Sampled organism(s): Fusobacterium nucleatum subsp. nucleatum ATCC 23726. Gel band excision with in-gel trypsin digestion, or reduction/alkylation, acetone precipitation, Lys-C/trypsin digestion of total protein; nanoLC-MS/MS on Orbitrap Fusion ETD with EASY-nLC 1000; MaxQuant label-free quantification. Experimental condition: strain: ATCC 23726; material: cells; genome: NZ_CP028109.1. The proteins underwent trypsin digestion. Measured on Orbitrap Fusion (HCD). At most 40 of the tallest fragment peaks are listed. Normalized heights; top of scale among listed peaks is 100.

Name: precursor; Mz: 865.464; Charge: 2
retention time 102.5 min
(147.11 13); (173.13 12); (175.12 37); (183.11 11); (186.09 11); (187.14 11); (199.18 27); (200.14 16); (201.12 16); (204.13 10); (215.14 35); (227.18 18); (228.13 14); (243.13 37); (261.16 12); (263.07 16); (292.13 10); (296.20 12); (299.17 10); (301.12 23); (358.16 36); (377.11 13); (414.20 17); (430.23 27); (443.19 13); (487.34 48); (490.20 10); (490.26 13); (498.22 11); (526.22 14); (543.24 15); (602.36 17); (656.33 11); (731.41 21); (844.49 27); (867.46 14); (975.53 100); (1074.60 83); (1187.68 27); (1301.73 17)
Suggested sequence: LEDANLVMIEDLAKR, 99%
PTMs: none | Molecular formula: C74H128N20O25S | Theoretical neutral mass: 1728.9080 Da | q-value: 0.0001 | Source protein: Pseudaminic acid synthase (pseI, D5RFF8) | Protein's organism: Fusobacterium nucleatum | Precursor neutral mass: 1728.913 Da
Labelled peaks: {"y8+": 975.53, "y9+": 1074.60, "y4+": 487.34, "y1+": 175.12, "b2+": 243.13, "b3+": 358.16, "a2+": 215.14, "y7+": 844.49, "y10+": 1187.68, "int(DAN)": 301.12, "y6+": 731.41, "y11+": 1301.73, "int(DANL)": 414.20, "y5+": 602.36, "int(AK)": 200.14, "b5+": 543.24, "b5-NH3+": 526.22, "int(NL)": 228.13, "b6+": 656.33, "int(AN)": 186.09, "int(ANL)": 299.17}